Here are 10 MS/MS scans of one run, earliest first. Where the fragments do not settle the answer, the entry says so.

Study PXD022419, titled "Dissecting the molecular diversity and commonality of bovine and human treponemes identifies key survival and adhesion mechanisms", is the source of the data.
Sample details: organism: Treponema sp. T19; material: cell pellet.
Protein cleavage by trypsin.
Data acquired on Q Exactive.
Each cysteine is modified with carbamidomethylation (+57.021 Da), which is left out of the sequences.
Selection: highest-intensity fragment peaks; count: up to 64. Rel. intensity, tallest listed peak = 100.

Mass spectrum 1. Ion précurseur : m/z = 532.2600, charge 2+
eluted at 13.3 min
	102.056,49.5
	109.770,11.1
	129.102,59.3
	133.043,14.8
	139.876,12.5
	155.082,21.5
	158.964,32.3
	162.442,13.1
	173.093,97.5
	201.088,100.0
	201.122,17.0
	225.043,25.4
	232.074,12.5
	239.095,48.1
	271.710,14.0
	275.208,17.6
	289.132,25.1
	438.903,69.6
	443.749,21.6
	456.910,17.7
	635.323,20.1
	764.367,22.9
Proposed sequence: AEVEEACKK
Probability: 0.85
Next best: something else, probability 0.15
Protein: Phosphate acetyltransferase (HMPREF9195_00377, A0AA87NUD3)
Ions assigned:
imm. E	102.056
y1-H2O	129.102
imm. C(cam)	133.043
a2	173.093
b2	201.088
y2	275.208
y5	635.323
y6	764.367

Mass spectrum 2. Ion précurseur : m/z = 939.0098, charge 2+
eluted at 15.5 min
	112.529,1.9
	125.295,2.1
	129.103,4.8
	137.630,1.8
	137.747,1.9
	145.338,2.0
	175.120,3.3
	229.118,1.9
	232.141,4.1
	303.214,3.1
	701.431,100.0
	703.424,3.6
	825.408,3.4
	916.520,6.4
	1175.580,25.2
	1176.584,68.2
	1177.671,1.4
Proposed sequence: no peptide assigned

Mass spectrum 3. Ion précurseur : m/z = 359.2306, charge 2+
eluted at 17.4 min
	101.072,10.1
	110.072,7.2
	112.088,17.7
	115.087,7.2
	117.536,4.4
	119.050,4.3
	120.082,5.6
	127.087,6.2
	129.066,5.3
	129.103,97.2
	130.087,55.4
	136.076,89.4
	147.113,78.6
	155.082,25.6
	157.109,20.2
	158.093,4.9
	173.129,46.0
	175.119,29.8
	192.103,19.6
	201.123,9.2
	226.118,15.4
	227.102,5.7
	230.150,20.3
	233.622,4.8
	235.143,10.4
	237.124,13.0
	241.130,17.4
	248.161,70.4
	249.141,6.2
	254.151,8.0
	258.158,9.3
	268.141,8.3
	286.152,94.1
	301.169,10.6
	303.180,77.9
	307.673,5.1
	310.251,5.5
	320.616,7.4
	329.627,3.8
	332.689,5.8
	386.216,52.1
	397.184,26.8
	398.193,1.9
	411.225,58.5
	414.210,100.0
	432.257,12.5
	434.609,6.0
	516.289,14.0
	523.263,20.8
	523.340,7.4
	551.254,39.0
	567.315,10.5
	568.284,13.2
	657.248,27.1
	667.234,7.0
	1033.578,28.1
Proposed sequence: not identified

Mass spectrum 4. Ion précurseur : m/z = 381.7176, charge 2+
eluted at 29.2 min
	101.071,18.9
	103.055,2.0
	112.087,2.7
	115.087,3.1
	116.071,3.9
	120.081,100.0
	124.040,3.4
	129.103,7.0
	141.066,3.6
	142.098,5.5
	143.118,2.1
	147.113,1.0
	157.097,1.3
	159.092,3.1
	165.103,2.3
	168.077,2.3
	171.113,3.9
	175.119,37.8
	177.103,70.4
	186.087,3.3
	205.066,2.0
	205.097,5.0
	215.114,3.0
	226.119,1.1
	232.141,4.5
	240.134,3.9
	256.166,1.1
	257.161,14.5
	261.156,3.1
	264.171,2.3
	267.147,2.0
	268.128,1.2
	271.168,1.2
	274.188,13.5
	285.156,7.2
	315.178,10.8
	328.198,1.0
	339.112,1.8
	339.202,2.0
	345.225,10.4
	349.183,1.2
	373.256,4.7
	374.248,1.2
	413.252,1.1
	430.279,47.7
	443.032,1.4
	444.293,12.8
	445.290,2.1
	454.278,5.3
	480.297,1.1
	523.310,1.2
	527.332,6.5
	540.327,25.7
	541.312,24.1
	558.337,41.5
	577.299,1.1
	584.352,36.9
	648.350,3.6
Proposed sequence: GFQGVVR
Probability: 0.90
Next best: none found
Protein: Large ribosomal subunit protein uL3 (rplC, A0AA87NT12)
Ions assigned:
imm. Q	101.071
imm. R-NH3	112.087
imm. F	120.081
internal GV-CO	129.103
internal GV	157.097
y1	175.119
a2	177.103
internal QG	186.087
b2	205.097
internal GVV	256.166
y2-NH3	257.161
y2	274.188
internal QGV	285.156
y3	373.256
y4-NH3	413.252
y4	430.279
y5-NH3	541.312
y5	558.337

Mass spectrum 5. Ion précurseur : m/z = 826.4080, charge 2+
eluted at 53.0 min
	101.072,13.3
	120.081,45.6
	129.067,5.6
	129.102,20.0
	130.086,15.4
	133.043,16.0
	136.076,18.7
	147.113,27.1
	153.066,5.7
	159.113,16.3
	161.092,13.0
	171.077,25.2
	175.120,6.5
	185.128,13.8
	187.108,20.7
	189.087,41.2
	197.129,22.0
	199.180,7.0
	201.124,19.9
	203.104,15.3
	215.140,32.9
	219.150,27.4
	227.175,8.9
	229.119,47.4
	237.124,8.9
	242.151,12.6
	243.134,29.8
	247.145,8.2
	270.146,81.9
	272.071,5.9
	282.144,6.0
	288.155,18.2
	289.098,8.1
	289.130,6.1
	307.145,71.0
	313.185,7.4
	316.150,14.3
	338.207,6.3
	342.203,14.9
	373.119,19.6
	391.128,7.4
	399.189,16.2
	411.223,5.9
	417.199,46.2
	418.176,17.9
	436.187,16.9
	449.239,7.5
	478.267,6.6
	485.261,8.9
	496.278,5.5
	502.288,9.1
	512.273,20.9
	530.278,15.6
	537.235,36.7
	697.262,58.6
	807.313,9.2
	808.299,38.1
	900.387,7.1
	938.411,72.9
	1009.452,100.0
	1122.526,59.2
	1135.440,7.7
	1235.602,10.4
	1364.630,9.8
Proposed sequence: TSVELIALQCTECK
Probability: 0.99
Next best: none found
Protein: Large ribosomal subunit protein bL33 (rpmG, A0AA87TEU4)
Ions assigned:
imm. Q	101.072
y1-H2O	129.102
y1-NH3	130.086
imm. C(cam)	133.043
y1	147.113
internal SV-CO	159.113
a2	161.092
b2-H2O	171.077
internal IA	185.128
internal SV	187.108
b2	189.087
internal LI-CO	199.180
internal VE-CO	201.124
internal EL-CO	215.140
internal LI	227.175
internal VE	229.119
internal LQ	242.151
internal EL	243.134
b3-H2O	270.146
b3	288.155
internal QC	289.098
y2	307.145
internal ALQ	313.185
internal SVE	316.150
internal VEL	342.203
internal CTE-H2O	373.119
internal CTE	391.128
b4-H2O	399.189
b4	417.199
y3-H2O	418.176
y3	436.187
a5	502.288
b5-H2O	512.273
b5	530.278
y4	537.235
y5	697.262
y6-H2O	807.313
y6-NH3	808.299
y7	938.411
y8	1009.452
y9	1122.526
y10	1235.602

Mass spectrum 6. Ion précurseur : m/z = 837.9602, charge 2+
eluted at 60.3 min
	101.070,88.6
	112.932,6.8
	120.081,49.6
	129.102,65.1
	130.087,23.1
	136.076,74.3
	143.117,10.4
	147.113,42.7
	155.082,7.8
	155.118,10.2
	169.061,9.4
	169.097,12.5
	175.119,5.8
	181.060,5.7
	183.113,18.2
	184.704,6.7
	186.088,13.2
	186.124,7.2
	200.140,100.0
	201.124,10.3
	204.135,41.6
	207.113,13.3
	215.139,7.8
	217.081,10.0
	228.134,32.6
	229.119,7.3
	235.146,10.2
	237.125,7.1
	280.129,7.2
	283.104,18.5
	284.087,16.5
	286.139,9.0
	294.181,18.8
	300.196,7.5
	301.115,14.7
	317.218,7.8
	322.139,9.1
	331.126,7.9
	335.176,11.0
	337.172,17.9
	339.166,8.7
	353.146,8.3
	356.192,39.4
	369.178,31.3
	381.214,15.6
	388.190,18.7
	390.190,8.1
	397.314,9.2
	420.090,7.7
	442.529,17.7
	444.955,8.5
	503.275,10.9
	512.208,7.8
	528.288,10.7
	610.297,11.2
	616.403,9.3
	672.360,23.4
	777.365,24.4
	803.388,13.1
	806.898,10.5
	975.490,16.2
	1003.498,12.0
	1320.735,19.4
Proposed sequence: none found

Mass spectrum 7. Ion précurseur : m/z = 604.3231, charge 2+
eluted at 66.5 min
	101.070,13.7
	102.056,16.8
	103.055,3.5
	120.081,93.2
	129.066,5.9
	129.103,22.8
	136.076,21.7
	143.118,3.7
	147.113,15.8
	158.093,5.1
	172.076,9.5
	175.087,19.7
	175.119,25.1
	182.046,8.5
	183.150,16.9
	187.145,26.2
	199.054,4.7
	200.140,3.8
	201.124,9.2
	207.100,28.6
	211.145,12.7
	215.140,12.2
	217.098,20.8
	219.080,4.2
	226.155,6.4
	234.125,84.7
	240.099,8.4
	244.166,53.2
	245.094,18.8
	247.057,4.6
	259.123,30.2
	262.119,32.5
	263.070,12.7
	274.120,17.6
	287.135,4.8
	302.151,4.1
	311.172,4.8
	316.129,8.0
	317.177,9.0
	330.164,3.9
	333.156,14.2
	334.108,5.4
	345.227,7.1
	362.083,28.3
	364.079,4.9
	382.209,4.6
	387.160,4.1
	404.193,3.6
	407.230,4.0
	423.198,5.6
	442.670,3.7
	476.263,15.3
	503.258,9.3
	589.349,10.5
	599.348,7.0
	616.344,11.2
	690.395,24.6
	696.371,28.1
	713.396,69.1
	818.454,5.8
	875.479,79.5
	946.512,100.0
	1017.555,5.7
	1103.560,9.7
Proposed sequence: not identified

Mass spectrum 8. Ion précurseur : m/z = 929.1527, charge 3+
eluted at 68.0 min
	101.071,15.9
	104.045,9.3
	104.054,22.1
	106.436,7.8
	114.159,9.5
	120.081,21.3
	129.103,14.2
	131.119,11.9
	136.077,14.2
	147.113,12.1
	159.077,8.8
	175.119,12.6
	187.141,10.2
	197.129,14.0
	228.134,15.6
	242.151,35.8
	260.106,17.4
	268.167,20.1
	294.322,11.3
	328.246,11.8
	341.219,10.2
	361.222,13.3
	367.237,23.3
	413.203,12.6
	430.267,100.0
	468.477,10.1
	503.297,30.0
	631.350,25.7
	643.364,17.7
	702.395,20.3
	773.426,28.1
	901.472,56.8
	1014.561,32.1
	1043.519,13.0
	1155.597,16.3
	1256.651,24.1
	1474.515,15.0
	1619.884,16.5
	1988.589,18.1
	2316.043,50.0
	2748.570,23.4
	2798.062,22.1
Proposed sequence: no peptide assigned

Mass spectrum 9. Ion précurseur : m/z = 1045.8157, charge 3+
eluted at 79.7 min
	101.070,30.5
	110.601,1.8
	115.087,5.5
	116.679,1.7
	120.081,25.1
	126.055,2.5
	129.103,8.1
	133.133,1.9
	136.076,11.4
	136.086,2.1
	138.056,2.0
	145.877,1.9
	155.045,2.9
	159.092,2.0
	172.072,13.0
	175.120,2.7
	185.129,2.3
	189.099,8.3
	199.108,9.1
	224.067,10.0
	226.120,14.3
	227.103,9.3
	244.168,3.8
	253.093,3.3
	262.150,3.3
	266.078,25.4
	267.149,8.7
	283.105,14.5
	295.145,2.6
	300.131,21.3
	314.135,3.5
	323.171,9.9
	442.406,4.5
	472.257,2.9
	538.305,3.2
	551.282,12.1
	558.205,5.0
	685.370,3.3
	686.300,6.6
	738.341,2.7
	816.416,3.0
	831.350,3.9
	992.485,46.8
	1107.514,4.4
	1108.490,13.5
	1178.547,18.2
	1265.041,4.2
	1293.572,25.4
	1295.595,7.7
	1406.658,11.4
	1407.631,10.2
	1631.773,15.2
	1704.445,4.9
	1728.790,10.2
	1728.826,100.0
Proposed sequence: unidentified

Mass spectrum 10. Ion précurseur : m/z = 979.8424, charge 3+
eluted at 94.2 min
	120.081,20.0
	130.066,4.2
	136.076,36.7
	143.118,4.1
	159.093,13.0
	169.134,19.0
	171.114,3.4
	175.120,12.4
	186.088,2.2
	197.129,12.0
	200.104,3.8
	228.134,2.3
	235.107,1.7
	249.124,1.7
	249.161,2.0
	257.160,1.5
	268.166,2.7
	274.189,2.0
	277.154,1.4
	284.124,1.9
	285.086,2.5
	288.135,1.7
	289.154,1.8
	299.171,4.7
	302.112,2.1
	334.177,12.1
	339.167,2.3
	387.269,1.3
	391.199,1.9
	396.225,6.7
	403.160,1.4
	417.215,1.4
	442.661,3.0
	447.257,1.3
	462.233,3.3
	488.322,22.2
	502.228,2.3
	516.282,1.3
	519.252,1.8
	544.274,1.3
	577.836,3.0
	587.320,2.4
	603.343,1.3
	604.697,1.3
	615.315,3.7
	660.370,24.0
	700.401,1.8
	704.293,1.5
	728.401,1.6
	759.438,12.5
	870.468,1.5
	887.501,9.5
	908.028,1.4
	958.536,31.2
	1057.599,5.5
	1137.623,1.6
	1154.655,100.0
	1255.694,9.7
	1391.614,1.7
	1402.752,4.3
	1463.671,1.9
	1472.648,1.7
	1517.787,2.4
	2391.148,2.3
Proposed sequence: no reliable match